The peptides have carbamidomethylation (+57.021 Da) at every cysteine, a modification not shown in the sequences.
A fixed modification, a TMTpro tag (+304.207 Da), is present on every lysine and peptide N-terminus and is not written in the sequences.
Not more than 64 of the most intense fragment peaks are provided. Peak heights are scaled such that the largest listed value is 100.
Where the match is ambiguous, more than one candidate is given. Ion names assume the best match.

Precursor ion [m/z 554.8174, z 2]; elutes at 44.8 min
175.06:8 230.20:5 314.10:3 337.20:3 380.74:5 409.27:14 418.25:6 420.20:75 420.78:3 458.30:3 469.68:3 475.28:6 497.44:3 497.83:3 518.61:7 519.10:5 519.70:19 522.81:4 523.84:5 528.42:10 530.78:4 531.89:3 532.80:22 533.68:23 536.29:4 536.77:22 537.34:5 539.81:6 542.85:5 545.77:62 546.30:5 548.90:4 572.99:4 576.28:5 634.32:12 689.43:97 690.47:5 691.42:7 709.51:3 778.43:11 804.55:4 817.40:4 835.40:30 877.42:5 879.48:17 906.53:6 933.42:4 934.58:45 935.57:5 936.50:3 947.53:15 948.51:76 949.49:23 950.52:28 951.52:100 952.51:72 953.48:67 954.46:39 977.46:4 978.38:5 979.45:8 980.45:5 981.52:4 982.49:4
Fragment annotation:
175.06: y1
418.25: y4
475.28: y5
576.28: y6
689.43: y7
420.20: b1
634.32: b3
691.42: b4
778.43: b5
835.40: b6
934.58: b7
314.10: y3-NH3
458.30: y5-NH3
817.40: b6-H2O
906.53: a7
545.77: precursor-H2O++
690.47: y7 M+1
935.57: b7 M+1
Possible sequences:
1) DLTGSGVR: confident, 99%
Mods: only the fixed ones | Molecular formula: C40[13C]7H82N12[15N]2O16 | Species: Streptomyces formicae | Neutral mass: 1107.620 Da

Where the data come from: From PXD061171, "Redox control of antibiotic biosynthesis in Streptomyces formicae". The sample was sourced from Streptomyces formicae. Sample details: material: whole-cell biomass; medium: SFM agar; time: 5 days growth. Digest: trypsin. MS2 spectra: CID, acquired on Orbitrap Eclipse. Fragments were measured at unit resolution, so match them within 0.5 m/z.